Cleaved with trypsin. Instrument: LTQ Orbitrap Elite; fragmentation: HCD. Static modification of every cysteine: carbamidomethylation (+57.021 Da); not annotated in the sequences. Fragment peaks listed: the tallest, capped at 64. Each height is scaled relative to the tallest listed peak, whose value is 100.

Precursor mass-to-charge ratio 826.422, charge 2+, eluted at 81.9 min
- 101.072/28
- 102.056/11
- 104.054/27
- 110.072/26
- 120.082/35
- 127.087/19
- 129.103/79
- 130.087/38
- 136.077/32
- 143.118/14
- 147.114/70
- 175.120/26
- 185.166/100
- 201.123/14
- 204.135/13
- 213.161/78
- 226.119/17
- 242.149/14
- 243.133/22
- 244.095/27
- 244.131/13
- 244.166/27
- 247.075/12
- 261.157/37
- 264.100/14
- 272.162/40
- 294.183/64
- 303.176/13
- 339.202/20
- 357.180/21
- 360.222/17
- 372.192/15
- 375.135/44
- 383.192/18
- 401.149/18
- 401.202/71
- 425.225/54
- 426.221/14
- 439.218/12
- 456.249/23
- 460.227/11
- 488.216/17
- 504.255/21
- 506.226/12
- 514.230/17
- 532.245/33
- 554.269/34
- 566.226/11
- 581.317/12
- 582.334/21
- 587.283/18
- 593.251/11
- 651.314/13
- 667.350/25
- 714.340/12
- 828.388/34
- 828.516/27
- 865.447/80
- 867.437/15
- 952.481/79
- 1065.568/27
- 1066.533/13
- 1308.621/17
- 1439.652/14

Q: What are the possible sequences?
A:
* LVMDQLSPTSGYVNK (90%)

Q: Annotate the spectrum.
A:
101.07,imm(Q)
104.05,imm(M)
129.10,y1-H2O
130.09,y1-NH3
136.08,imm(Y)
147.11,y1
185.17,a2
213.16,b2
244.13,y2-NH3
261.16,y2
357.18,internal-DQL
360.22,y3
375.14,internal-MDQ
506.23,internal-PTSGY
587.28,b5
667.35,y6
865.45,y8
867.44,b8-NH3
952.48,y9
1065.57,y10